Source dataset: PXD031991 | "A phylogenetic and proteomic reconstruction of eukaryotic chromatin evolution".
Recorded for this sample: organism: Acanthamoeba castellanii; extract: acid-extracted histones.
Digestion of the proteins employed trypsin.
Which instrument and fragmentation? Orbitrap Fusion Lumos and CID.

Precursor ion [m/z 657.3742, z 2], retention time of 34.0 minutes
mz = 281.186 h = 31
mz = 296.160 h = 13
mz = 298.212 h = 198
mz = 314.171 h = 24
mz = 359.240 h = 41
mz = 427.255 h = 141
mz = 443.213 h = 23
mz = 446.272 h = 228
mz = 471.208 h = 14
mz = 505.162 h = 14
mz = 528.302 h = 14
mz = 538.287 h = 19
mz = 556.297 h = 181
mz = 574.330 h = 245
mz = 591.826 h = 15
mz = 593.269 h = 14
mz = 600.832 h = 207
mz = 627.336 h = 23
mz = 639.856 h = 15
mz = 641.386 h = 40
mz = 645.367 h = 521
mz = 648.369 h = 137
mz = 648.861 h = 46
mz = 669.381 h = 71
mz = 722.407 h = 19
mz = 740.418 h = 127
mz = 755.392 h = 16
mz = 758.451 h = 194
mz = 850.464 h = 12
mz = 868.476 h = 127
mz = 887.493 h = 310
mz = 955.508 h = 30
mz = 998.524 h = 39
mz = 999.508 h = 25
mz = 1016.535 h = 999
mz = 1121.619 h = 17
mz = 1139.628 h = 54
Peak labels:
y2 +K[Propionyl]R 359.240
y3 +S 446.272
y4 +Q 574.330
y5 +A 645.367
y6 +I 758.451
y7 +E 887.493
y8 +E 1016.535
y9++ +K[Propionyl] 600.832
b2 +IK[Propionyl] 298.212
b3 +E 427.255
b4 +E 556.297
b5 +I 669.381
b6 +A 740.418
b7 +Q 868.476
b8 +S 955.508
b9 +K[Propionyl] 1139.628
y8-H2O 998.524
y8-NH3 999.508
y9-H2O++ 591.826
b2-NH3 281.186
b4-H2O 538.287
b6-H2O 722.407
b7-H2O 850.464
b9-H2O 1121.619
a4 528.302
a5 641.386
prec-H2O++ 648.369
prec-NH3++ 648.861
int K[Propionyl]E-H2O 296.160
int K[Propionyl]E 314.171
int K[Propionyl]EE 443.213
Ranked matches: {"IK[Propionyl]EEIAQSK[Propionyl]R": "90%"}
Modified residues: propionylation on K2 and propionylation on K9; Elemental formula: C57H100N16O19; Precursor mass error: -0.9 ppm; Explained intensity: 98%; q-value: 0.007; Source protein: Uncharacterized protein (NVIE_022930, A0A060HM55); Residues whose order the peaks leave open: none